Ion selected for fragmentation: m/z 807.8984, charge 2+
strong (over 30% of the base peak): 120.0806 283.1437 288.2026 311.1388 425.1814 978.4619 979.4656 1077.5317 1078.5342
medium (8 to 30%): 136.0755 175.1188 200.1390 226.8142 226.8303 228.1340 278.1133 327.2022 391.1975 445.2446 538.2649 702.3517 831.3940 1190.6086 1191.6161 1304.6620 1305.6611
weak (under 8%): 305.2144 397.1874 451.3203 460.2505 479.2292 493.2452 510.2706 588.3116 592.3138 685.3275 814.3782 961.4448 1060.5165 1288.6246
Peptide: FYNLVFENQGDLR, 99%
Chemical formula: C74H107N19O22; Calculated monoisotopic mass: 1613.7838 Da; Error: -1.0 ppm; Bonds covered: 10 of 12; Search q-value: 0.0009; Stretches of unproven order: F1-Y2, G10-D11
Interpreted peaks: 979.4656 [y8 13C], 978.4619 [y8], 288.2026 [y2], 425.1814 [b3], 283.1437 [a2], 311.1388 [b2], 1077.5317 [y9], 120.0806 [imm F], 702.3517 [y6], 136.0755 [imm Y], 831.3940 [y7], 278.1133 [internal YN], 228.1340 [internal NL], 175.1188 [y1], 391.1975 [internal YNL], 200.1390 [internal NL-CO], 538.2649 [b4], 1304.6620 [y11], 1190.6086 [y10], 327.2022 [internal NLV], 685.3275 [y6-NH3], 510.2706 [a4], 588.3116 [y5], 961.4448 [y8-NH3], 460.2505 [y4], 397.1874 [a3]

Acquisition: Digestion: trypsin. MS/MS acquired on Orbitrap Fusion Lumos.